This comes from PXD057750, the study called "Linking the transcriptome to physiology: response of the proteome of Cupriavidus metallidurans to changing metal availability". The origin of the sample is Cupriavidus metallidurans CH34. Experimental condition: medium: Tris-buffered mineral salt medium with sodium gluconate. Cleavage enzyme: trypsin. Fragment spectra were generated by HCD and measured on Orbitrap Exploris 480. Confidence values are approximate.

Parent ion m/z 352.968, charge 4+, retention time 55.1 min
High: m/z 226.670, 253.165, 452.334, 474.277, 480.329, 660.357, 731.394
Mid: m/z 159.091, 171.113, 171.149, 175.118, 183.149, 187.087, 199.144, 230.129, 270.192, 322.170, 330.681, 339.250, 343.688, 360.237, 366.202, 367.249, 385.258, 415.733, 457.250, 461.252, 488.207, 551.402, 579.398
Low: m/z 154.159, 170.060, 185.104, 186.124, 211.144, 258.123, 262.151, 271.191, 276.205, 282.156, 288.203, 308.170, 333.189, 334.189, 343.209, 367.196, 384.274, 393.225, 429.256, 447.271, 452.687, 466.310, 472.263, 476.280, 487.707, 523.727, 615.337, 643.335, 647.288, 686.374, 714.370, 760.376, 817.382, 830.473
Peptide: LRPIVVAWNK[Carbamidomethyl]R (moderate)
Observed mass: 1407.843 Da
Labelled peaks:
159.091,imm(W)
171.113,int. VA
171.149,int. VV-CO
175.118,y1
183.149,int. PI-CO
199.144,int. VV
211.144,int. PI
230.129,int. AW-CO
253.165,b2-NH3
258.123,int. AW
270.192,b2
322.170,y4-NH3++
330.681,y4++
339.250,a3
343.209,y2-NH3
360.237,y2
366.202,y5++
367.249,b3
415.733,y6++
452.334,a4
457.250,y3-NH3
466.310,int. RPIV
474.277,y3
480.329,b4
551.402,a5
579.398,b5
643.335,y4-NH3
660.357,y4
714.370,y5-NH3
731.394,y5